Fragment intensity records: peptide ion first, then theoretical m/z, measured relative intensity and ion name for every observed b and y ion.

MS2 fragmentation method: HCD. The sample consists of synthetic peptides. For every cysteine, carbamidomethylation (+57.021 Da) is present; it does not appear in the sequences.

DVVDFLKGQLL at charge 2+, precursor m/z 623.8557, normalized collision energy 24
peak 132.102 / 200 = y1
peak 215.103 / 1000 = b2
peak 245.186 / 340 = y2
peak 314.171 / 350 = b3
peak 409.760 / 20 = y7^2
peak 429.198 / 190 = b4
peak 430.266 / 60 = y4
peak 501.766 / 170 = b9^2
peak 516.808 / 320 = y9^2
peak 558.308 / 70 = b10^2
peak 558.361 / 190 = y5
peak 576.266 / 150 = b5
peak 671.445 / 270 = y6
peak 689.350 / 180 = b6
peak 817.445 / 20 = b7
peak 818.513 / 250 = y7
peak 874.467 / 20 = b8
peak 933.540 / 640 = y8
peak 1002.525 / 430 = b9
peak 1032.609 / 420 = y9
peak 1115.609 / 130 = b10

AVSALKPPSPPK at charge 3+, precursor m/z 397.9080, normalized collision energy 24
peak 171.113 / 160 = b2
peak 244.166 / 30 = y2
peak 258.145 / 20 = b3
peak 311.682 / 40 = y6^2
peak 341.218 / 100 = y3
peak 375.729 / 40 = y7^2
peak 428.250 / 10 = y4
peak 432.271 / 60 = y8^2
peak 467.790 / 70 = y9^2
peak 511.306 / 1000 = y10^2
peak 525.303 / 20 = y5
peak 560.840 / 30 = y11^2
peak 622.356 / 310 = y6
peak 750.451 / 60 = y7
peak 863.535 / 30 = y8

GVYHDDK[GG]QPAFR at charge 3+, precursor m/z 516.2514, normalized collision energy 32
peak 157.097 / 40 = b2
peak 175.119 / 60 = y1
peak 245.642 / 110 = y4^2
peak 322.187 / 50 = y2
peak 393.224 / 100 = y3
peak 457.219 / 40 = b4
peak 465.209 / 50 = b7^2
peak 490.277 / 1000 = y4
peak 529.239 / 20 = b8^2
peak 572.246 / 40 = b5
peak 614.297 / 50 = y9^2
peak 618.336 / 60 = y5
peak 687.273 / 110 = b6
peak 695.829 / 40 = y10^2
peak 929.411 / 40 = b7
peak 975.501 / 10 = y7
peak 1057.470 / 20 = b8
peak 1090.528 / 40 = y8

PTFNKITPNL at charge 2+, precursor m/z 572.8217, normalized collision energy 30
peak 132.102 / 50 = y1
peak 199.108 / 580 = b2
peak 246.145 / 210 = y2
peak 343.198 / 1000 = y3
peak 444.245 / 390 = y4
peak 450.253 / 80 = b8^2
peak 460.219 / 140 = b4
peak 507.274 / 120 = b9^2
peak 588.314 / 240 = b5
peak 685.424 / 70 = y6
peak 701.398 / 240 = b6
peak 799.467 / 240 = y7
peak 802.446 / 600 = b7
peak 899.499 / 90 = b8
peak 946.536 / 470 = y8
peak 1047.583 / 290 = y9

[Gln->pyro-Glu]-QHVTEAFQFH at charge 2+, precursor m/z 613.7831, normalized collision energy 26
peak 156.077 / 310 = y1
peak 249.098 / 1000 = b2
peak 303.145 / 210 = y2
peak 348.167 / 620 = b3
peak 431.204 / 200 = y3
peak 449.214 / 250 = b4
peak 558.267 / 30 = y9^2
peak 578.257 / 410 = b5
peak 649.294 / 580 = b6
peak 778.352 / 260 = y6
peak 796.362 / 80 = b7
peak 879.400 / 770 = y7
peak 924.421 / 120 = b8
peak 978.468 / 270 = y8
peak 1071.489 / 80 = b9

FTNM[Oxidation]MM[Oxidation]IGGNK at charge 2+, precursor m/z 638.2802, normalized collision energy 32
peak 147.113 / 570 = y1
peak 249.123 / 390 = b2
peak 261.156 / 230 = y2
peak 318.177 / 270 = y3
peak 363.166 / 70 = b3
peak 375.199 / 1000 = y4
peak 457.201 / 60 = y8^2
peak 488.283 / 570 = y5
peak 514.222 / 220 = y9^2
peak 564.746 / 80 = y10^2
peak 635.318 / 390 = y6
peak 766.359 / 610 = y7
peak 913.394 / 270 = y8
peak 1027.437 / 400 = y9
peak 1128.485 / 80 = y10

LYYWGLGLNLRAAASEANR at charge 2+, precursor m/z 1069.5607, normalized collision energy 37
peak 175.119 / 639 = y1
peak 277.155 / 1000 = b2
peak 360.199 / 417 = y3
peak 440.218 / 278 = b3
peak 489.242 / 111 = y4
peak 576.274 / 139 = y5
peak 647.311 / 111 = y6
peak 683.319 / 139 = b5
peak 718.348 / 194 = y7
peak 756.916 / 111 = y15^2
peak 789.385 / 306 = y8
peak 849.955 / 83 = y16^2
peak 931.487 / 111 = y17^2
peak 1013.019 / 111 = y18^2
peak 1778.922 / 83 = b16
peak 1964.002 / 139 = b18

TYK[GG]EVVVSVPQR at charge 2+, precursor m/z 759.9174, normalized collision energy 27
peak 175.119 / 140 = y1
peak 265.118 / 70 = b2
peak 400.230 / 1000 = y3
peak 499.299 / 170 = y4
peak 507.256 / 540 = b3
peak 586.331 / 770 = y5
peak 627.862 / 740 = y10^2
peak 636.299 / 150 = b4
peak 685.399 / 760 = y6
peak 709.394 / 120 = y11^2
peak 735.367 / 240 = b5
peak 784.468 / 930 = y7
peak 834.436 / 280 = b6
peak 883.536 / 690 = y8
peak 933.504 / 220 = b7
peak 1012.579 / 900 = y9
peak 1020.536 / 80 = b8
peak 1119.604 / 130 = b9
peak 1254.716 / 200 = y10

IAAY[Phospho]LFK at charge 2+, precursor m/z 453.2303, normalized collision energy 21
peak 147.113 / 70 = y1
peak 185.128 / 420 = b2
peak 256.166 / 20 = b3
peak 294.181 / 50 = y2
peak 361.170 / 10 = y5^2
peak 396.688 / 40 = y6^2
peak 407.265 / 10 = y3
peak 499.195 / 20 = b4
peak 612.279 / 10 = b5
peak 650.295 / 80 = y4
peak 721.332 / 1000 = y5
peak 792.369 / 830 = y6

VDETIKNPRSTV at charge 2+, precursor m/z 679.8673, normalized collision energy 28
peak 215.103 / 177 = b2
peak 344.145 / 177 = b3
peak 401.233 / 59 = y7^2
peak 445.193 / 294 = b4
peak 508.298 / 294 = y9^2
peak 558.277 / 118 = b5
peak 559.320 / 588 = y5
peak 572.820 / 765 = y10^2
peak 621.328 / 118 = b11^2
peak 630.333 / 765 = y11^2
peak 673.363 / 824 = y6
peak 800.415 / 177 = b7
peak 801.458 / 1000 = y7
peak 914.542 / 353 = y8
peak 1015.589 / 177 = y9
peak 1144.632 / 59 = y10

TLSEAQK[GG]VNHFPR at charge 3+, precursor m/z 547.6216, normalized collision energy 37
peak 175.119 / 400 = y1
peak 215.139 / 730 = b2
peak 272.172 / 800 = y2
peak 385.209 / 90 = y6^2
peak 419.240 / 540 = y3
peak 506.278 / 170 = y7^2
peak 556.299 / 440 = y4
peak 570.307 / 150 = y8^2
peak 605.826 / 380 = y9^2
peak 670.342 / 1000 = y5
peak 713.863 / 650 = y11^2
peak 769.410 / 920 = y6
peak 770.405 / 370 = y12^2
peak 1011.548 / 420 = y7
peak 1210.644 / 90 = y9

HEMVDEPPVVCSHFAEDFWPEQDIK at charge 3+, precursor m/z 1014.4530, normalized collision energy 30
peak 147.113 / 140 = y1
peak 260.197 / 220 = y2
peak 267.109 / 840 = b2
peak 375.224 / 80 = y3
peak 398.149 / 240 = b3
peak 419.674 / 30 = b7^2
peak 497.218 / 230 = b4
peak 503.282 / 150 = y4
peak 612.245 / 280 = b5
peak 632.325 / 30 = y5
peak 729.378 / 1000 = y6
peak 741.287 / 450 = b6
peak 759.329 / 100 = b13^2
peak 832.863 / 50 = b14^2
peak 915.457 / 150 = y7
peak 990.417 / 90 = b17^2
peak 1004.449 / 110 = y16^2
peak 1034.461 / 90 = b9
peak 1062.526 / 130 = y8
peak 1063.951 / 100 = b18^2
peak 1102.510 / 50 = y18^2
peak 1133.530 / 90 = b10
peak 1151.036 / 390 = y19^2
peak 1156.991 / 50 = b19^2
peak 1177.552 / 100 = y9
peak 1215.557 / 50 = y20^2
peak 1306.595 / 40 = y10
peak 1377.632 / 170 = y11
peak 1388.125 / 40 = y23^2
peak 1524.701 / 130 = y12

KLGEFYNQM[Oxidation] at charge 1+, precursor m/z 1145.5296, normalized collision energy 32
peak 294.112 / 270 = y2
peak 408.155 / 300 = y3
peak 428.250 / 210 = b4
peak 571.218 / 150 = y4
peak 575.319 / 530 = b5
peak 718.286 / 170 = y5
peak 738.382 / 1000 = b6
peak 852.425 / 790 = b7
peak 980.484 / 640 = b8

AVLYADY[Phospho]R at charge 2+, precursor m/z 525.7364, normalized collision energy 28
peak 171.113 / 500 = b2
peak 175.119 / 30 = y1
peak 284.197 / 210 = b3
peak 384.142 / 70 = y5^2
peak 418.149 / 370 = y2
peak 440.684 / 80 = y6^2
peak 533.176 / 180 = y3
peak 604.213 / 810 = y4
peak 767.276 / 1000 = y5
peak 880.360 / 720 = y6